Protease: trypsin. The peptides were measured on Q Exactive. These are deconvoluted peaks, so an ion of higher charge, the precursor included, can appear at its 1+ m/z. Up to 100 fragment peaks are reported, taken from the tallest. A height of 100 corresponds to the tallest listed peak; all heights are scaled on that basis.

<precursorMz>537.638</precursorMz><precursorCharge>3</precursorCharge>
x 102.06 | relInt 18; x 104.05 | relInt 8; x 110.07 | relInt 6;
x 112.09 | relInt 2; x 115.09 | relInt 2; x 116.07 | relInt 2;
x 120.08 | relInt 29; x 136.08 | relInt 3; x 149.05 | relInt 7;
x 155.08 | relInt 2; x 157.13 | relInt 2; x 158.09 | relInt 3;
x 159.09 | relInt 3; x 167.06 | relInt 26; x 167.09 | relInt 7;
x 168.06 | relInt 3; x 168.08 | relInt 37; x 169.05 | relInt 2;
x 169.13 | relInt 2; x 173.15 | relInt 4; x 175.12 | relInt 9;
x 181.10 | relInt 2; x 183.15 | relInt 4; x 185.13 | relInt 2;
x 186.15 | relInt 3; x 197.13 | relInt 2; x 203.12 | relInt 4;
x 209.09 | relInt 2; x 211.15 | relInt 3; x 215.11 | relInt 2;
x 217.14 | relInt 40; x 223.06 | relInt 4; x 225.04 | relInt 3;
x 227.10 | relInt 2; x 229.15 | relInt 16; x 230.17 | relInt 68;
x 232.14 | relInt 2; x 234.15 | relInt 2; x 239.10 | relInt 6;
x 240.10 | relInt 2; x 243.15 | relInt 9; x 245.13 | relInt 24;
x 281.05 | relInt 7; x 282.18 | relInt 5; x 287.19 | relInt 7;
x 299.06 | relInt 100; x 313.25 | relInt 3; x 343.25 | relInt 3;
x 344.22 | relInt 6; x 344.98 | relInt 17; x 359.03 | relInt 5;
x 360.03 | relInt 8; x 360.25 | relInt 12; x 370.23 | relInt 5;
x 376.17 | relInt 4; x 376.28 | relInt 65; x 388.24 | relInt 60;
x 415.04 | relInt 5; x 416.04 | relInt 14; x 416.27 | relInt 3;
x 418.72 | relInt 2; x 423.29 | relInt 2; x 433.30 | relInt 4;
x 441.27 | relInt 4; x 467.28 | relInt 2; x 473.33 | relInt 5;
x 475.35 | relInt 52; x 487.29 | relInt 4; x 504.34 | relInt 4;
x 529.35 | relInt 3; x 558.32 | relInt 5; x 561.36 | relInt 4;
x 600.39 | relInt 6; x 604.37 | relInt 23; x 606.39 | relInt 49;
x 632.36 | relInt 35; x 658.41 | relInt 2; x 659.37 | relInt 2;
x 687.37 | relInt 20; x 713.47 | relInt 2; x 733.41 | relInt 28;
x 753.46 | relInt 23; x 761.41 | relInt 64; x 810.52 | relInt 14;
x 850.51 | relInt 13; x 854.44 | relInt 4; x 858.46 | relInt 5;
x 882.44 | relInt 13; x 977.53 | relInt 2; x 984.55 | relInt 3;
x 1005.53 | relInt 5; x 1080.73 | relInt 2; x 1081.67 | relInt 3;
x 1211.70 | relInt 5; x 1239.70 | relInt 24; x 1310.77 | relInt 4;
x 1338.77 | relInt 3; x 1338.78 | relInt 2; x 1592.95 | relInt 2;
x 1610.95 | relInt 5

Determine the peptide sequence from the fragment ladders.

Converting the precursor at m/z 537.638 (3+) to neutral mass gives 1609.892 Da.

Series: y; read from: C-terminus; start: water plus a proton (19.018):
y1 376.28: +357.26 = K(+229.16)
y2 475.35: +99.07 = V
y3 606.39: +131.04 = M
y4 753.46: +147.07 = F
y5 850.51: +97.05 = P
Difference between MH+ and the last y ion: 760.39 = a stretch of undetermined residues

b ions: N-terminus first, starting mass one proton (1.007):
b1 287.19: +286.18 = G with the terminal +229.16
b2 388.24: +101.05 = T
b4 632.36: +244.12 = tentatively F + P, or L/I + M, order unknown
b5 761.41: +129.05 = E
b6 858.46: +97.05 = P
b7 1005.53: +147.07 = F
Beyond the last b ion, up to the whole peptide (MH+, less water): 587.36 = a stretch of undetermined residues

Putting the steps together: (tmt)-GT(244.12 Da)EPFMVK(tmt). This is not a full sequence.

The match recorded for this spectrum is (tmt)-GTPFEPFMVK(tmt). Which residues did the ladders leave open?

244.12 Da is PF, whose residues add up to 244.121.
The whole peptide comes to 1609.894 Da, against 1609.892 measured.

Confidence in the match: 99%
Fragment annotation: imm. E = 102.06 | imm. M = 104.05 | imm. F = 120.08 | tag ion = 230.17 | b(1) = 287.19 | a(2) = 360.25 | b(2)-H2O = 370.23 | internal-PFM = 376.17 | y(1) = 376.28 | b(2) = 388.24 | b(3)-H2O = 467.28 | y(2) = 475.35 | a(4) = 604.37 | y(3) = 606.39 | b(4) = 632.36 | a(5) = 733.41 | y(4) = 753.46 | b(5) = 761.41 | y(5) = 850.51 | b(6) = 858.46 | b(7) = 1005.53